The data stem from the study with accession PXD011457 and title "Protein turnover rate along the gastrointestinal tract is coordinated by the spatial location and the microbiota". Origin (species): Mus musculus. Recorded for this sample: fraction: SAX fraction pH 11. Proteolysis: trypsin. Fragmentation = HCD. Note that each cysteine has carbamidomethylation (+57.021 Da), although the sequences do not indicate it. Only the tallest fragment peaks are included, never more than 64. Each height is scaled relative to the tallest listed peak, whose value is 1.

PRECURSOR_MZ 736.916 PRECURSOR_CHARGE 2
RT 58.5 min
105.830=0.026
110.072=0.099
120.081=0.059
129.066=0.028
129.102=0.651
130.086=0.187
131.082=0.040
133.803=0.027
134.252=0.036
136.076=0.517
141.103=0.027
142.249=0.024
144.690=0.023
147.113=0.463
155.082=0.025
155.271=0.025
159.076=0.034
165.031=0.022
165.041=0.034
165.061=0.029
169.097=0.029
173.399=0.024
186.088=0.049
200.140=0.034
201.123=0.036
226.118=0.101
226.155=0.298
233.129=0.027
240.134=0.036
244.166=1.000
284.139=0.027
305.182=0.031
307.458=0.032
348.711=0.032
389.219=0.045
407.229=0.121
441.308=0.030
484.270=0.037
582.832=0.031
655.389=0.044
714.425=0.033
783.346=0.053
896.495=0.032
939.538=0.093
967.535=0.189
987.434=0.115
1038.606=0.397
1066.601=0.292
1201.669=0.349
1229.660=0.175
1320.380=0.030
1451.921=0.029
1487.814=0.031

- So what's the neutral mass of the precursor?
  A neutral mass of 1471.817 Da follows from (m/z − 1.00728) × 2.

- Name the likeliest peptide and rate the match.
  ASNLLRSPGAVYPK - 0.95

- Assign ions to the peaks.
  int(GA) 129.066; y1-H2O 129.102; y1-NH3 130.086; a2 131.082; Y immonium 136.076; y1 147.113; int(PG) 155.082; b2 159.076; int(PGA) 226.118; y2-H2O 226.155; y2 244.166; y3-H2O 389.219; y3 407.229; b10²⁺ 484.270; b6 655.389; b9 896.495; a10 939.538; b10 967.535; a11 1038.606; b11 1066.601; a12 1201.669; b12 1229.660

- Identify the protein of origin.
  CD2-associated protein (Cd2ap, Q9JLQ0), residues 398 to 411.